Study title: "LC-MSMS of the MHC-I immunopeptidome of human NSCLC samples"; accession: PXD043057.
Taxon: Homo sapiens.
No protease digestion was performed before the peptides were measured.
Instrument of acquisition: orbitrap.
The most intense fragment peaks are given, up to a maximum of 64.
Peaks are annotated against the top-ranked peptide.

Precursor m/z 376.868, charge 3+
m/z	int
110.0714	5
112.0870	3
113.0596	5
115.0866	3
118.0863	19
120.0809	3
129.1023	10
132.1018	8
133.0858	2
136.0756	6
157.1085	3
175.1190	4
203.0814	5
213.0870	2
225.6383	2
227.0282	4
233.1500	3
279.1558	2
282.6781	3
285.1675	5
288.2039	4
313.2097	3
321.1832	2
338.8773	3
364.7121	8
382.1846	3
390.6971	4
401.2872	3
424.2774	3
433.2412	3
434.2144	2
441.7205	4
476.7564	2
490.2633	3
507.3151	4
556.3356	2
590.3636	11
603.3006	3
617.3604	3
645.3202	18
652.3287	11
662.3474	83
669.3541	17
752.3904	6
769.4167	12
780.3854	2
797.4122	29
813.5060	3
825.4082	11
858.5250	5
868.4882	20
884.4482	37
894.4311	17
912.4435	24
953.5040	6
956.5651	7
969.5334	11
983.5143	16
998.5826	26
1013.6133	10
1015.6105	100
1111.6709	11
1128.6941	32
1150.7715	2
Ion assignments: 118.0863 y1 | 313.2097 b2 | 157.1085 b2 2+ | 225.6383 b3 2+ | 662.3474 b5 | 825.4082 b6 | 912.4435 b7 | 433.2412 b3-NH3 | 645.3202 b5-NH3 | 894.4311 b7-H2O | 797.4122 a6 | 884.4482 a7 | 110.0714 imm. H | 112.0870 imm. R-NH3 | 136.0756 imm. Y
Candidate: RRHPDYSVV
Assignment confidence: very strong
Next best: nothing close
PTMs: none
Elemental formula: C49H77N17O14
Calculated monoisotopic mass: 1127.5836 Da
Intensity explained: 39%
Bond coverage: 6 of 8
Source protein: Albumin (ALB, P02768)
Protein positions: 360-368
Protein's organism: Homo sapiens
Order not shown by the fragments: P4-D5